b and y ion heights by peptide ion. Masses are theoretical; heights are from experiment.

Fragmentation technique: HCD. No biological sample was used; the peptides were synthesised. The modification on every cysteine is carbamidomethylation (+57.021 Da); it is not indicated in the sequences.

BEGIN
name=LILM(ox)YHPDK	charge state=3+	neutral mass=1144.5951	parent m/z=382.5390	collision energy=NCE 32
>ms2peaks
* 147.113   230 <y1>
* 180.100   450 <y3^2+>
* 227.175   140 <b2>
* 262.140   190 <y2>
* 330.161   20 <y5^2+>
* 359.193   1000 <y3>
* 403.679   70 <y6^2+>
* 460.221   130 <y7^2+>
* 496.251   150 <y4>
* 650.358   20 <b5>
* 659.315   230 <y5>
* 806.350   240 <y6>
* 919.434   60 <y7>
END

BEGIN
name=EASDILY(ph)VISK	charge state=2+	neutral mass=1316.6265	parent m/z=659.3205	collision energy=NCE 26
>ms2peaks
* 147.113   160 <y1>
* 201.087   90 <b2>
* 234.145   160 <y2>
* 347.229   60 <y3>
* 403.146   70 <b4>
* 446.297   220 <y4>
* 516.230   70 <b5>
* 559.281   70 <y9^2+>
* 689.327   700 <y5>
* 802.411   1000 <y6>
* 915.495   290 <y7>
* 1030.522   170 <y8>
* 1117.554   240 <y9>
END

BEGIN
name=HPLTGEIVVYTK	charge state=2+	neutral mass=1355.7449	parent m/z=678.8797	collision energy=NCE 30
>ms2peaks
* 147.113   293 <y1>
* 235.119   1000 <b2>
* 248.160   549 <y2>
* 348.203   85 <b3>
* 374.703   12 <b7^2+>
* 411.224   512 <y3>
* 424.237   98 <b8^2+>
* 449.251   12 <b4>
* 473.771   49 <b9^2+>
* 510.292   244 <y4>
* 605.827   12 <b11^2+>
* 609.361   110 <y5>
* 610.350   646 <y11^2+>
* 635.315   73 <b6>
* 722.445   98 <y6>
* 748.399   207 <b7>
* 847.467   342 <b8>
* 851.487   24 <y7>
* 908.509   183 <y8>
* 946.536   317 <b9>
* 1009.556   537 <y9>
* 1109.599   122 <b10>
* 1122.641   488 <y10>
* 1210.647   61 <b11>
* 1219.693   451 <y11>
END

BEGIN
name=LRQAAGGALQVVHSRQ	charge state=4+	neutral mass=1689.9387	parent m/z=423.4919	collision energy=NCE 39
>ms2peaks
* 147.076   80 <y1>
* 199.629   190 <b3^2+>
* 235.148   90 <b4^2+>
* 264.138   270 <y4^2+>
* 270.192   630 <b2>
* 299.177   160 <b6^2+>
* 303.178   110 <y2>
* 313.672   60 <y5^2+>
* 363.206   60 <y6^2+>
* 390.210   540 <y3>
* 398.251   1000 <b3>
* 427.236   110 <y7^2+>
* 469.288   880 <b4>
* 483.778   80 <y8^2+>
* 519.296   20 <y9^2+>
* 527.268   870 <y4>
* 540.325   150 <b5>
* 597.347   200 <b6>
* 626.337   920 <y5>
* 654.368   150 <b7>
* 725.405   830 <y6>
* 838.489   20 <b9>
* 853.464   330 <y7>
* 966.548   60 <y8>
END

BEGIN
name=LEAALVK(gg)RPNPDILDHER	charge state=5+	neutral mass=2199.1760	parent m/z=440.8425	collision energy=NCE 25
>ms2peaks
* 175.119   160 <y1>
* 221.114   190 <y3^2+>
* 243.134   410 <b2>
* 304.162   100 <y2>
* 314.171   190 <b3>
* 332.170   170 <y8^3+>
* 335.169   70 <y5^2+>
* 385.208   280 <b4>
* 391.711   270 <y6^2+>
* 441.220   980 <y3>
* 454.569   160 <y11^3+>
* 497.751   200 <y8^2+>
* 535.281   840 <y12^3+>
* 556.247   410 <y4>
* 568.304   1000 <y13^3+>
* 587.328   180 <b15^3+>
* 603.299   60 <y10^2+>
* 605.999   560 <y14^3+>
* 629.678   200 <y15^3+>
* 653.357   80 <y16^3+>
* 669.331   380 <y5>
* 681.350   120 <y11^2+>
* 782.416   170 <y6>
* 802.419   220 <y12^2+>
* 851.953   80 <y13^2+>
END

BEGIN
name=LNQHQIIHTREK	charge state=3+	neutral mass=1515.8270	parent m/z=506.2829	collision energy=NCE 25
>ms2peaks
* 147.113   40 <y1>
* 228.134   320 <b2>
* 311.159   30 <b5^2+>
* 335.685   220 <y5^2+>
* 356.193   110 <b3>
* 367.701   80 <b6^2+>
* 392.227   80 <y6^2+>
* 424.243   40 <b7^2+>
* 432.257   30 <y3>
* 448.769   80 <y7^2+>
* 492.772   180 <b8^2+>
* 493.252   40 <b4>
* 512.799   310 <y8^2+>
* 533.304   240 <y4>
* 543.296   10 <b9^2+>
* 581.328   940 <y9^2+>
* 621.310   110 <b5>
* 645.357   1000 <y10^2+>
* 670.363   460 <y5>
* 685.868   110 <b11^2+>
* 702.379   830 <y11^2+>
* 734.394   200 <b6>
* 783.447   90 <y6>
* 847.478   110 <b7>
* 896.531   30 <y7>
* 1024.590   30 <y8>
END

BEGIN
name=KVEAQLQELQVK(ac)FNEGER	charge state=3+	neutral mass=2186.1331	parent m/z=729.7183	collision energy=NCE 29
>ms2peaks
* 175.119   110 <y1>
* 228.171   20 <b2>
* 304.162   30 <y2>
* 335.200   20 <b6^2+>
* 357.213   60 <b3>
* 361.183   180 <y3>
* 399.229   50 <b7^2+>
* 428.250   60 <b4>
* 461.225   170 <y7^2+>
* 463.751   210 <b8^2+>
* 490.226   120 <y4>
* 510.759   80 <y8^2+>
* 520.293   90 <b9^2+>
* 556.309   170 <b5>
* 574.788   10 <y9^2+>
* 584.322   40 <b10^2+>
* 604.269   460 <y5>
* 631.330   10 <y10^2+>
* 633.856   40 <b11^2+>
* 669.393   200 <b6>
* 718.909   10 <b12^2+>
* 751.337   1000 <y6>
* 797.452   180 <b7>
* 921.442   820 <y7>
* 926.494   500 <b8>
* 1020.511   620 <y8>
* 1039.578   230 <b9>
* 1148.569   290 <y9>
* 1167.637   190 <b10>
* 1261.654   40 <y10>
* 1266.705   140 <b11>
* 1390.696   20 <y11>
END

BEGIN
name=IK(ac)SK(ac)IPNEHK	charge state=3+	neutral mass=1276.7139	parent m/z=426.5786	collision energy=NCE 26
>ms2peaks
* 147.113   30 <y1>
* 271.171   60 <b4^2+>
* 284.172   60 <y2>
* 284.197   250 <b2>
* 312.659   230 <y5^2+>
* 371.229   100 <b3>
* 413.214   40 <y3>
* 454.253   10 <y7^2+>
* 497.769   100 <y8^2+>
* 527.257   90 <y4>
* 541.334   340 <b4>
* 582.822   140 <y9^2+>
* 624.310   1000 <y5>
* 654.419   40 <b5>
* 737.394   80 <y6>
* 907.500   20 <y7>
* 994.532   10 <y8>
END

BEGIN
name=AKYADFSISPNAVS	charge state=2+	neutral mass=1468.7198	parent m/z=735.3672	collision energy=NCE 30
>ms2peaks
* 200.139   390 <b2>
* 205.118   630 <y2>
* 363.203   140 <b3>
* 434.240   180 <b4>
* 487.251   570 <y5>
* 540.772   100 <b10^2+>
* 549.267   390 <b5>
* 574.283   410 <y6>
* 597.793   380 <b11^2+>
* 633.312   1000 <b12^2+>
* 696.335   320 <b6>
* 783.367   250 <b7>
* 896.451   590 <b8>
* 983.483   920 <b9>
* 1194.579   280 <b11>
* 1265.616   820 <b12>
END

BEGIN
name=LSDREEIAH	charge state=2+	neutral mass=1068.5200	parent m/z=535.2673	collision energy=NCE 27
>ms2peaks
* 156.077   1000 <y1>
* 201.123   40 <b2>
* 227.114   240 <y2>
* 340.198   30 <y3>
* 365.672   20 <b6^2+>
* 377.696   70 <y6^2+>
* 435.209   10 <y7^2+>
* 472.251   20 <b4>
* 478.725   50 <y8^2+>
* 601.294   10 <b5>
* 730.337   170 <b6>
* 843.421   260 <b7>
* 869.411   20 <y7>
* 914.458   920 <b8>
* 956.443   20 <y8>
END

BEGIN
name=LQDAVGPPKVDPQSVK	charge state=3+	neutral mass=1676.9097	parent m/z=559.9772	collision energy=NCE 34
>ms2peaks
* 147.113   160 <y1>
* 242.150   240 <b2>
* 246.181   70 <y2>
* 333.213   130 <y3>
* 357.177   100 <b3>
* 428.214   40 <b4>
* 450.761   10 <y8^2+>
* 461.272   20 <y4>
* 499.287   100 <y9^2+>
* 547.814   480 <y10^2+>
* 558.325   1000 <y5>
* 576.325   530 <y11^2+>
* 584.304   20 <b6>
* 625.859   180 <y12^2+>
* 661.377   190 <y13^2+>
* 673.352   110 <y6>
* 718.891   690 <y14^2+>
* 772.420   120 <y7>
* 782.920   170 <y15^2+>
* 900.515   60 <y8>
* 997.568   300 <y9>
* 1094.620   150 <y10>
* 1151.642   200 <y11>
* 1250.710   20 <y12>
END